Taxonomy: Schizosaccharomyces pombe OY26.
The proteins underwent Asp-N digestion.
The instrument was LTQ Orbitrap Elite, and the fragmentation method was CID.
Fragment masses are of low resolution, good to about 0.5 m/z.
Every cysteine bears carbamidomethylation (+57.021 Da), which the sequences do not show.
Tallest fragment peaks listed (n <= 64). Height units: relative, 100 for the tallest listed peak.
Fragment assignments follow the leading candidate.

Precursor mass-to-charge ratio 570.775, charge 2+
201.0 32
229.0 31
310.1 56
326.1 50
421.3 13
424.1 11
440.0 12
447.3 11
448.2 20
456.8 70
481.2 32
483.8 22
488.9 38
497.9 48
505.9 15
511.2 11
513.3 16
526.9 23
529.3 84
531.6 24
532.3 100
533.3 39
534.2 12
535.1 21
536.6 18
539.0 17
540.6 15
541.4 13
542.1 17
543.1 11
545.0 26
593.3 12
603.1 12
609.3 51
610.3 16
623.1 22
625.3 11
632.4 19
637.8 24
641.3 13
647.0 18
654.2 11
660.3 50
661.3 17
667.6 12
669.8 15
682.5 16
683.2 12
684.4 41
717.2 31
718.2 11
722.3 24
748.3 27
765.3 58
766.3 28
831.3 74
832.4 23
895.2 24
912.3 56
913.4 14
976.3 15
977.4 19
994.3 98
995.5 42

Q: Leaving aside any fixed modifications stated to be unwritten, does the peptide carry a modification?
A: Negative.

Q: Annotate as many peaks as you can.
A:
201.0: a2
229.0: b2
310.1: y2
424.1: y3
456.8: y7²⁺
481.2: y4
497.9: b8²⁺
513.3: y8²⁺
532.3: b4
533.3: b4 M+1
609.3: y5
610.3: y5 M+1
660.3: b5
661.3: b5 M+1
717.2: b6
718.2: b6 M+1
748.3: y6-NH3
765.3: y6
766.3: y6 M+1
831.3: b7
832.4: b7 M+1
912.3: y7
913.4: y7 M+1
976.3: b8-H2O
977.4: b8-NH3
994.3: b8
995.5: b8 M+1

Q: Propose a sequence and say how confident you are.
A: DLFRQGNYQ (confident)

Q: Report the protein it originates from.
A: DnaJ homolog subfamily C member 7 homolog (SPBC543.02c, Q9HGM9), residues 232 to 240.

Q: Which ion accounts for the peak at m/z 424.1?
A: The peak at m/z 424.1 is the ion y3, which here means the last 3 residues (NYQ), charge 1+.

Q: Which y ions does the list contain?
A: y2, y3, y4, y5, y6, y7 and y8.